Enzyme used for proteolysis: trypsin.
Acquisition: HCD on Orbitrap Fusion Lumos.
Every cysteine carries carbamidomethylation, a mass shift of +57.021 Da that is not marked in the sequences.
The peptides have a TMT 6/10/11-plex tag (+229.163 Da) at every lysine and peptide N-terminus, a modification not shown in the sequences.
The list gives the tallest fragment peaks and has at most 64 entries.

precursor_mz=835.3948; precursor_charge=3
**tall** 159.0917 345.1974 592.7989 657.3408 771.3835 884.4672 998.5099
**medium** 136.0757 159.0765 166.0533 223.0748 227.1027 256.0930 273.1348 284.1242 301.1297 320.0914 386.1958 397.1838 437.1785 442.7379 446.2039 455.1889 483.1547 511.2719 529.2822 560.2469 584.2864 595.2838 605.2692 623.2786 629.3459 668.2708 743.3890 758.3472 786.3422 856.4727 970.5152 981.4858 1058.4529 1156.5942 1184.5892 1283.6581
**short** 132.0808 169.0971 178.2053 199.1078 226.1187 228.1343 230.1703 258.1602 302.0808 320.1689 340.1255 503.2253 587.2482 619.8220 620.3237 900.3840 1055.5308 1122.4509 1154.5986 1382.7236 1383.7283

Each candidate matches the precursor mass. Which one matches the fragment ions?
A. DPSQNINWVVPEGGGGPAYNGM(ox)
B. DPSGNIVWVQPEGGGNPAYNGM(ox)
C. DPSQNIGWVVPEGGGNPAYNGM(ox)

Choice A (DPSQNINWVVPEGGGGPAYNGM(ox)). For the b and y ions, the match counts are 13 for A, 5 for B and 8 for C.

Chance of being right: 0.99
Assigned peaks: imm Y (136.0757), y2-CH4SO (159.0765), imm W (159.0917), y1 (166.0533), int(PA) (169.0971), int(PE-CO) (199.1078), y2 (223.0748), int(GPA) (226.1187), int(PE) (227.1027), int(NI) (228.1343), whole tag (230.1703), int(NW-CO) (273.1348), int(PEG) (284.1242), int(NW) (301.1297), y3-NH3 (320.0914), b1 (345.1974), int(PAYN) (446.2039), int(PEGGGG) (455.1889), y4-NH3 (483.1547), int(PAYNG) (503.2253), b3-H2O (511.2719), b3 (529.2822), a4 (629.3459), b4 (657.3408), y6 (668.2708), a5 (743.3890), b5 (771.3835), a6 (856.4727), b6 (884.4672), a7 (970.5152), b7-NH3 (981.4858), b7 (998.5099), y12-CH4SO (1058.4529), y12 (1122.4509), a8 (1156.5942), b8 (1184.5892), b9 (1283.6581), b10 (1382.7236), b10 13C (1383.7283)